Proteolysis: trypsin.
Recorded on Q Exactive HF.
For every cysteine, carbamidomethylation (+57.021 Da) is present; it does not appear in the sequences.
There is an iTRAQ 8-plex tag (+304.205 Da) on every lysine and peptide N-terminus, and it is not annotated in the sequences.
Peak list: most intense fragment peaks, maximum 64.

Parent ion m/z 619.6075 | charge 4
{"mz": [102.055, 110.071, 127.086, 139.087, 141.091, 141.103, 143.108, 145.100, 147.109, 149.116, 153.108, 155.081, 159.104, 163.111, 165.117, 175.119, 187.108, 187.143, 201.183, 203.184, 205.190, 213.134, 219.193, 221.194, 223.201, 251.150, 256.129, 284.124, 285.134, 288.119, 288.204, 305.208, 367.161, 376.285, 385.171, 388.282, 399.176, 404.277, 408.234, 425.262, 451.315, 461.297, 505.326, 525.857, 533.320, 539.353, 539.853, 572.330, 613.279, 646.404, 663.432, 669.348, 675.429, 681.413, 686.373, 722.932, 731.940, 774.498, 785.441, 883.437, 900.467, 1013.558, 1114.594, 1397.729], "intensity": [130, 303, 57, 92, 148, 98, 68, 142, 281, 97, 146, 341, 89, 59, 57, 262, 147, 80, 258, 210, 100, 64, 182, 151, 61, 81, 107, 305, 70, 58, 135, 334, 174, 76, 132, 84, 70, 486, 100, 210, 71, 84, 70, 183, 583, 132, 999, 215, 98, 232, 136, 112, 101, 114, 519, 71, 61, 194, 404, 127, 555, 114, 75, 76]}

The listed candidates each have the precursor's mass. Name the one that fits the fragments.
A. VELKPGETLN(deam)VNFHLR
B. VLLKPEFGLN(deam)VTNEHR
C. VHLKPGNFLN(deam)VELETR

Select A (VELKPGETLN(deam)VNFHLR). b and y ions with a match: 17 for A, 2 for B and 2 for C.

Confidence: very strong
Peak annotations:
102.055 imm E
110.071 imm H
127.086 int PG-CO
155.081 int PG
175.119 y1
213.134 y3²⁺
251.150 int HL
284.124 int PGE
285.134 int FH
288.119 int GET
288.204 y2
376.285 a1
385.171 int PGET
399.176 int NFH
404.277 b1
408.234 y3-NH3
425.262 y3
505.326 a2
533.320 b2
539.853 b4²⁺
572.330 y4
613.279 int PGETLN(deam)
646.404 b3
669.348 y5-NH3
675.429 int ELK
681.413 b7²⁺
686.373 y5
722.932 b8-H2O²⁺
731.940 b8²⁺
785.441 y6
883.437 y7-NH3
900.467 y7
1013.558 y8
1114.594 y9
1397.729 y12